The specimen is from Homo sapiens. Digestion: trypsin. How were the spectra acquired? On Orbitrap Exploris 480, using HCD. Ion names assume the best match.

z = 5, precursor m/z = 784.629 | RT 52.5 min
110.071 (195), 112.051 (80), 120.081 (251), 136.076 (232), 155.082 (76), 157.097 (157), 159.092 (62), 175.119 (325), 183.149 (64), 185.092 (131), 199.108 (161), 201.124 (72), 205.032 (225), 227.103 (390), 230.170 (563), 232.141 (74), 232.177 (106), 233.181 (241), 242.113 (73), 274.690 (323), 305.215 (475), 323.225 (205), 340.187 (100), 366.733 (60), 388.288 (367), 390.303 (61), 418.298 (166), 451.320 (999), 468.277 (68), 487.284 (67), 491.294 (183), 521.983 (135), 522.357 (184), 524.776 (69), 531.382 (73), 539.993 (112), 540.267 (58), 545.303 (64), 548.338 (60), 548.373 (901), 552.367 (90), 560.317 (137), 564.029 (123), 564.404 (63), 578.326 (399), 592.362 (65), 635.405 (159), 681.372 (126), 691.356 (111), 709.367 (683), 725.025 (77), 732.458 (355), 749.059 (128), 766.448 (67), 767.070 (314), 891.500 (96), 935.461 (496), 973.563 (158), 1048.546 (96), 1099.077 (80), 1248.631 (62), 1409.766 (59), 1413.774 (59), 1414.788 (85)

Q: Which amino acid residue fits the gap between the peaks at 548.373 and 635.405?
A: A gap of 87.032 fits serine (S), residue mass 87.032.

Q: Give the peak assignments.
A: 451.320 y1 +K[TMTpro], 548.373 y2 +P, 274.690 y2²⁺, 635.405 y3 +S, 732.458 y4 +P, 366.733 y4²⁺, 973.563 y7 +PGS, 487.284 y7²⁺, 491.294 b1 +[TMTpro]-W, 578.326 b2 +S, 709.367 b3 +M, 935.461 b5 +PE, 1048.546 b6 +L, 1248.631 b8 +AE, 560.317 b2-H2O, 691.356 b3-H2O, 681.372 a3, 155.082 internal PG, 157.097 internal SP-CO, 185.092 internal SP, 199.108 internal PE-CO, 227.103 internal PE, 242.113 internal PGS, 340.187 internal PEL, 540.267 internal PELAE, 159.092 imm W, 305.215 tag ion

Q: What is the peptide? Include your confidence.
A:
- [TMTpro]-WSMPELAEVEENK[TMTpro]K[TMTpro]M[Oxidation]SQPGSPSPK[TMTpro] - 0.99

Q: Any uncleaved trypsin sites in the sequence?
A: missed=2; after K13 and K14.

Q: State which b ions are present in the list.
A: b1, b2, b3, b5, b6 and b8.

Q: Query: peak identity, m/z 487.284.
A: m/z: 487.284 | Ion: y7²⁺ | Description: the last 7 residues (PGSPSPK), charge 2+

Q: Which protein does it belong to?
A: Chromodomain-helicase-DNA-binding protein 4 (CHD4, Q14839), residues 1516 to 1539.